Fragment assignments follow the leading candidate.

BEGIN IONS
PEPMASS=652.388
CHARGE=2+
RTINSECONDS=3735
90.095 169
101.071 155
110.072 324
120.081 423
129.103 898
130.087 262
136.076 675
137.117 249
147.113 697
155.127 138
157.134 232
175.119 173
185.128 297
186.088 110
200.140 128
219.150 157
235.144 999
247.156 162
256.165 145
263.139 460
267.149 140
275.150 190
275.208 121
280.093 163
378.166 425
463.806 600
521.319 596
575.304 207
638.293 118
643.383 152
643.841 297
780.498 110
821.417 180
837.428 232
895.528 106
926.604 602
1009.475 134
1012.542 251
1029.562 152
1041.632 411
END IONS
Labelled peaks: y1 +K (147.11), y2 +K (275.21), y8 (926.60), y8++ (463.81), y9 +D (1041.63), y9++ (521.32), b2 +YV (263.14), b3 +D (378.17), b9 (1029.56), y1-H2O (129.10), y1-NH3 (130.09), b9-NH3 (1012.54), a2 (235.14), p-H2O++ (643.38), int(IA-CO) (157.13), int(IA) (185.13), int(AK) (200.14), imm. Y (136.08)
Top candidate: YVDPLKEIAKK
Confidence in the match: 0.90
Alternatives: none in contention
Monoisotopic mass: 1302.7547 Da | Matched intensity: 66% | Cleavages seen: 4 of 10 | From protein: Protein disulfide-isomerase (Pdi, P54399) | Location: 271-281 | Organism: Drosophila melanogaster

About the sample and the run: Derived from Drosophila melanogaster. The sample: strain: S2R+; material: cells; silac mix: Hakai knockdown (heavy) vs lacZ control knockdown (light), forward. Enzyme: trypsin. These are HCD spectra acquired on Q Exactive Plus.